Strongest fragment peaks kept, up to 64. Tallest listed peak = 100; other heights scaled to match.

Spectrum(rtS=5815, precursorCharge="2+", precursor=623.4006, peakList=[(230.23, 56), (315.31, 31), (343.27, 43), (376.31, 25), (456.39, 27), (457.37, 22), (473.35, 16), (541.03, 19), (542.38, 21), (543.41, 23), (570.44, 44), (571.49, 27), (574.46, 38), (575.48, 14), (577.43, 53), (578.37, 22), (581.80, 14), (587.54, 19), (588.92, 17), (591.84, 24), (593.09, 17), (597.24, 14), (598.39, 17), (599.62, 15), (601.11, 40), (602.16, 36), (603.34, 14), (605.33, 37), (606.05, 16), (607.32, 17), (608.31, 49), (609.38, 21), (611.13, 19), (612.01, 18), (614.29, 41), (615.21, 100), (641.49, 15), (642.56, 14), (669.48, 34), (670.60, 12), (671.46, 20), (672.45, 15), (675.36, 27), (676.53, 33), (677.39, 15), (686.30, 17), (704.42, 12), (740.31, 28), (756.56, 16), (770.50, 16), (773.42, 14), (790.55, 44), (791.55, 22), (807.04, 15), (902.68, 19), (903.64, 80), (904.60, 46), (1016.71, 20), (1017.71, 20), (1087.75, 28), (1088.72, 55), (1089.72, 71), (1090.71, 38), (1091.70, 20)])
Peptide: (+229.16)-ILNVSNK(+229.16) (99%)
Monoisotopic mass: 1244.7858 Da
Mass error: +0.7 ppm
Backbone bonds with an ion: 6 of 6
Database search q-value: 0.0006
Protein match: Serine/threonine-protein kinase WNK1 (WNK1, Q9H4A3)
Location: 1122-1128
Organism: Homo sapiens
Precursor neutral mass: 1244.787 Da
Labelled peaks: 376.31 -> y1; 577.43 -> y3; 676.53 -> y4; 790.55 -> y5; 903.64 -> y6; 343.27 -> b1; 456.39 -> b2; 570.44 -> b3; 669.48 -> b4; 756.56 -> b5; 473.35 -> y2-NH3; 315.31 -> a1; 542.38 -> a3; 641.49 -> a4; 614.29 -> p-H2O++; 578.37 -> y3 13C; 670.60 -> b4 13C; 677.39 -> y4 13C; 791.55 -> y5 13C; 904.60 -> y6 13C

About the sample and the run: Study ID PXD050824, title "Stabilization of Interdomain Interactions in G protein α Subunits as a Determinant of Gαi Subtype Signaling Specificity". In terms of species, the sample is from Homo sapiens. The digesting enzyme was trypsin. The instrument in this experiment was Orbitrap Fusion; ions were fragmented by CID. Expect fragment mass errors of up to 0.5 m/z.